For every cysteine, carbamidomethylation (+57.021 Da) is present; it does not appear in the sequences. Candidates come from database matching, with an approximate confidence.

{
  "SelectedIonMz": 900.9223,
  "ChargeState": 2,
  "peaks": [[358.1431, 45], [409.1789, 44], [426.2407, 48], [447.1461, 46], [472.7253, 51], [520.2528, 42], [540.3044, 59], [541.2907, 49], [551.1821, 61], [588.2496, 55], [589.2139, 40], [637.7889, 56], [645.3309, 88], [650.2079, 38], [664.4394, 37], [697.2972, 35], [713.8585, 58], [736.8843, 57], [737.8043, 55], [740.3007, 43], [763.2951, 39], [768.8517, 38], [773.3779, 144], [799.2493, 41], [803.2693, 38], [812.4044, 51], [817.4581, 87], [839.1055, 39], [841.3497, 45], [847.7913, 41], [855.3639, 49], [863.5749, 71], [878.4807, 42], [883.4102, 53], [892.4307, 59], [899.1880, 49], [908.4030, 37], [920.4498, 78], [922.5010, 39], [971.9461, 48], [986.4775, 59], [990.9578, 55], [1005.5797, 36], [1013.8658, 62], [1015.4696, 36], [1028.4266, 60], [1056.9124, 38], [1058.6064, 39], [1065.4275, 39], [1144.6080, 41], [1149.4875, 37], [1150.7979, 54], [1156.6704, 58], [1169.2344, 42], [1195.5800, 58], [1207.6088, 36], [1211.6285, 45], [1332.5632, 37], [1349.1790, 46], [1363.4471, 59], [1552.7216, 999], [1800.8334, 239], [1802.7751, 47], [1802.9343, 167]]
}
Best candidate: TFPEMQFFQQENVR (0.90)
Modifications: none
Elemental formula: C81H117N21O24S
Calculated mass: 1799.8301 Da
Precursor mass error: -0.0 ppm
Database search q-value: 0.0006
Fragment matches: {"645.3309": "y5", "773.3779": "y6 +Q", "920.4498": "y7 +F", "1195.5800": "y9 +QF", "1552.7216": "y12 +PEM", "588.2496": "b5-H2O", "1800.8334": "precursor", "358.1431": "int. PEM"}

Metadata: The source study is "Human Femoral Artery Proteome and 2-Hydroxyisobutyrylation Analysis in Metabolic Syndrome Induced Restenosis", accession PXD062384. Sample origin: Homo sapiens. For digestion, trypsin was used. Instrument: timsTOF Pro. Note that fragments of known charge are reported as if singly charged.